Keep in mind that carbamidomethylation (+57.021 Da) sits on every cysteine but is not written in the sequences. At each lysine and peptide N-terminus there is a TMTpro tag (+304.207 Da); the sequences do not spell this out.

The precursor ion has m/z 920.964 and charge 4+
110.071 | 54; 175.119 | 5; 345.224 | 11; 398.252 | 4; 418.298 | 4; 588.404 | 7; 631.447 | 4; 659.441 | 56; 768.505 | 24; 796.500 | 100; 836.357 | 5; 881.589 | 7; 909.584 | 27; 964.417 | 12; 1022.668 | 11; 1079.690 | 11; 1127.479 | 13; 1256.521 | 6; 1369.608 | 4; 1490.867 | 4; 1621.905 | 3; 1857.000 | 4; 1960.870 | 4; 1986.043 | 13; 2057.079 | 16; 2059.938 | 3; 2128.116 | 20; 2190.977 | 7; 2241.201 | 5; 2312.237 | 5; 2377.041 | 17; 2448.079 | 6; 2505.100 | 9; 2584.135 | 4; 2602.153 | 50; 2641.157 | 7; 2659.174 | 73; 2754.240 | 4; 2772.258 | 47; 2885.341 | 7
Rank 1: ILGAHILGPGAGEMVNEAALALEYGASCEDVAR with a sodium ion in place of a proton (+21.982 Da) (unlocalised), probability 90%
Protein: Dihydrolipoyl dehydrogenase, mitochondrial (Dld, Q6P6R2)
Measured neutral mass: 3679.827 Da
Peaks accounted for:
110.071 | 54 = H immonium; 175.119 | 5 = y1; 345.224 | 11 = y3; 398.252 | 4 = unassigned; 418.298 | 4 = b1; 588.404 | 7 = b3; 631.447 | 4 = a4; 659.441 | 56 = b4; 768.505 | 24 = a5; 796.500 | 100 = b5; 836.357 | 5 = y7; 881.589 | 7 = a6; 909.584 | 27 = b6; 964.417 | 12 = y9; 1022.668 | 11 = b7; 1079.690 | 11 = b8; 1127.479 | 13 = y10; 1256.521 | 6 = y11; 1369.608 | 4 = y12; 1490.867 | 4 = b13; 1621.905 | 3 = b14; 1857.000 | 4 = unassigned; 1960.870 | 4 = y18; 1986.043 | 13 = b17; 2057.079 | 16 = b18; 2059.938 | 3 = y19; 2128.116 | 20 = b19; 2190.977 | 7 = y20; 2241.201 | 5 = b20; 2312.237 | 5 = b21; 2377.041 | 17 = y22; 2448.079 | 6 = y23; 2505.100 | 9 = y24; 2584.135 | 4 = y25-H2O; 2602.153 | 50 = y25; 2641.157 | 7 = y26-H2O; 2659.174 | 73 = y26; 2754.240 | 4 = y27-H2O; 2772.258 | 47 = y27; 2885.341 | 7 = y28

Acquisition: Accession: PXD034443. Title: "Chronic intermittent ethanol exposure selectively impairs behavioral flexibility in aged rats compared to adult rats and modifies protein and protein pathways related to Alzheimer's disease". Taxonomy: Rattus norvegicus. Conditions of this sample: material: hippocampus; time: aged (70 weeks old at start); tmt mix: ethanol gavage and water gavage rats; fraction: 4. Digestion enzyme: trypsin. The experiment used Q Exactive HF as its mass spectrometer.